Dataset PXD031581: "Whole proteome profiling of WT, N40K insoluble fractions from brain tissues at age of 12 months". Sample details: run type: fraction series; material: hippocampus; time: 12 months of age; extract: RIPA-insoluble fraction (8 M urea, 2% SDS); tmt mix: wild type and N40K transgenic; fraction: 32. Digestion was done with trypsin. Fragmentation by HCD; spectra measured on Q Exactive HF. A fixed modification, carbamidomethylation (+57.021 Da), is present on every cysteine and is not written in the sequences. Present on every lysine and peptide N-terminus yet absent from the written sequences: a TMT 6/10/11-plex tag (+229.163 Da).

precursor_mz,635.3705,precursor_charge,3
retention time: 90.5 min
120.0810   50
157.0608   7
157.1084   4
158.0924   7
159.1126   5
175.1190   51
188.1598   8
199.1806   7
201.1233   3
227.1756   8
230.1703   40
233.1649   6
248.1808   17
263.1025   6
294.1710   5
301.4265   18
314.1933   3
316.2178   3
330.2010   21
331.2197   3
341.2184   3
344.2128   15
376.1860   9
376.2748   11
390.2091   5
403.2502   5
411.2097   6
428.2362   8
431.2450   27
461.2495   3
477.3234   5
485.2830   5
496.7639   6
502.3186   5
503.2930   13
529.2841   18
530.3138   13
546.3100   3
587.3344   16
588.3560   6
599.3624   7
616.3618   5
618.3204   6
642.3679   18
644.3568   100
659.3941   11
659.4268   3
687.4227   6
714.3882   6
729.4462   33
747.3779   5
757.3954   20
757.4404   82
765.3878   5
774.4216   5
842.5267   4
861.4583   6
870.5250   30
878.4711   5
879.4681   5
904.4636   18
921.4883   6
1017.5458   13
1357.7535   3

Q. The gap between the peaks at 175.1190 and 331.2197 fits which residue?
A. Spacing 156.1007 -> arginine (R), residue mass 156.1011.

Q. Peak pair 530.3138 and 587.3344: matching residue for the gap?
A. Difference 57.0206, in line with glycine (G) (residue mass 57.0215).

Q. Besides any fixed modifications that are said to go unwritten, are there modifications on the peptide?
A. No, there is none to report.

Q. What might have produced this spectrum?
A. NSVGGLLLFDITNRR [confident]

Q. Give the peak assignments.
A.
175.1190	y1
331.2197	y2
546.3100	y4
659.3941	y5
330.2010	y5(2+)
774.4216	y6
921.4883	y7
461.2495	y7(2+)
344.2128	b1
431.2450	b2
530.3138	b3
587.3344	b4
644.3568	b5
757.4404	b6
870.5250	b7
157.1084	y1-H2O
158.0924	y1-NH3
314.1933	y2-NH3
428.2362	y3-NH3
529.2841	y4-NH3
642.3679	y5-NH3
757.3954	y6-NH3
904.4636	y7-NH3
1017.5458	y8-NH3
1357.7535	y12-NH3
316.2178	a1
403.2502	a2
502.3186	a3
616.3618	a5
729.4462	a6
842.5267	a7
199.1806	int LL-CO
227.1756	int LL
263.1025	int FD
341.2184	int GGLL
376.1860	int LFD
485.2830	int ITNR
120.0810	immonium F
230.1703	tag ion

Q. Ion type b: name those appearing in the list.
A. b1, b2, b3, b4, b5, b6 and b7.

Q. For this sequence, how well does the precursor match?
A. By calculation the m/z is 635.3687, which means an error of +2.9 ppm.